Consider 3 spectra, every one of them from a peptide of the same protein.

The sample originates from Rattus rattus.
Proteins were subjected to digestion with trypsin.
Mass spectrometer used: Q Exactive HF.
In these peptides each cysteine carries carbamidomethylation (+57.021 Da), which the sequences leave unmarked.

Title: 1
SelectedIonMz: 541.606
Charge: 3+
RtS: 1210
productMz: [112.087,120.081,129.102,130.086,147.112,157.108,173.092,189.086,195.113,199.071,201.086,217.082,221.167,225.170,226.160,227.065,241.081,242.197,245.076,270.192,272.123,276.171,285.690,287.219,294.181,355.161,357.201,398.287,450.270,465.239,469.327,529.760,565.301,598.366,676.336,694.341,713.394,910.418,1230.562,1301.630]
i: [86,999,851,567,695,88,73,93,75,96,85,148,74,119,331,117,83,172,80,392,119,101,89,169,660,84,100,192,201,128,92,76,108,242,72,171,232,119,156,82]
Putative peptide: RIKAEDSEEN(deam)GVFK
Estimated confidence: 99%
Fragment assignments: 120.081 F immonium; 129.102 y1-H2O; 147.112 y1; 294.181 y2; 130.086 y1-NH3; 270.192 b2; 226.160 b4-H2O++; 598.366 b5; 713.394 b6; 450.270 y4; 398.287 b3; 242.197 a2; 694.341 y6; 1230.562 b11; 217.082 SE internal; 465.239 b8++; 272.123 N(deam)GV internal; 910.418 y8; 227.065 ED-H2O internal; 565.301 y5; 276.171 y2-H2O; 357.201 b6++; 199.071 SE-H2O internal; 189.086 SE-CO internal; 469.327 b4; 112.087 R-NH3 immonium; 201.086 AE internal; 245.076 ED internal; 529.760 b9++; 173.092 AE-CO internal; 676.336 y6-H2O

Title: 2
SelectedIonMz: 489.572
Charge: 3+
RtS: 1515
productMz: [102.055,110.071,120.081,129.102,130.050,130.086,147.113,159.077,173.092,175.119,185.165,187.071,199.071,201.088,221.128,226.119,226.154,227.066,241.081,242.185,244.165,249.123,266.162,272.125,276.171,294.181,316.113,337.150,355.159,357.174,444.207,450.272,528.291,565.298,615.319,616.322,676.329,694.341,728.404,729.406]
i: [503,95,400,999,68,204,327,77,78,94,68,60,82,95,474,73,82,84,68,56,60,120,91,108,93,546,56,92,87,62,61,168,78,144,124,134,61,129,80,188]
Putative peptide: IKAEDSEEN(deam)GVFK
Estimated confidence: 99%
Fragment assignments: 129.102 y1-H2O; 294.181 y2; 102.055 E immonium; 120.081 F immonium; 147.113 y1; 130.086 y1-NH3; 450.272 y4; 565.298 y5; 694.341 y6; 272.125 N(deam)GV internal; 276.171 y2-H2O; 676.329 y6-H2O; 444.207 KAED internal; 316.113 AED internal; 242.185 b2

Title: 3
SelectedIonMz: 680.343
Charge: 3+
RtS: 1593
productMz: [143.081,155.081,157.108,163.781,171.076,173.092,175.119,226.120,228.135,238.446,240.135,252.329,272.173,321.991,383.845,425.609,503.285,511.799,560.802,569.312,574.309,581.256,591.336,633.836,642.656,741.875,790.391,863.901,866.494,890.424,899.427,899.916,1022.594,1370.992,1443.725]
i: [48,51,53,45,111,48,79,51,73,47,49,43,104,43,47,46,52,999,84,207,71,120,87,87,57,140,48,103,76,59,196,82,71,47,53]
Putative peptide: IKAEDSEEN(deam)GVFKYRPR
Estimated confidence: 99%
Fragment assignments: 511.799 y8++; 569.312 y9++; 899.427 y15++; 741.875 y12++; 272.173 y2; 863.901 y14++; 633.836 y10++; 591.336 y4; 560.802 y9-NH3++; 175.119 y1; 866.494 y6; 574.309 y4-NH3; 1022.594 y8; 890.424 y15-H2O++; 157.108 y1-H2O; 503.285 y8-NH3++; 790.391 y13-H2O++

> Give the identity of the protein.
Integrin-binding sialoprotein (Ibsp, P13839, Rattus norvegicus).

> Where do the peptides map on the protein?
RIKAEDSEENGVFK (25-38), IKAEDSEENGVFK (26-38), IKAEDSEENGVFKYRPR (26-42).

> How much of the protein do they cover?
The peptides cover 18 of the 320 residues, i.e. 6%.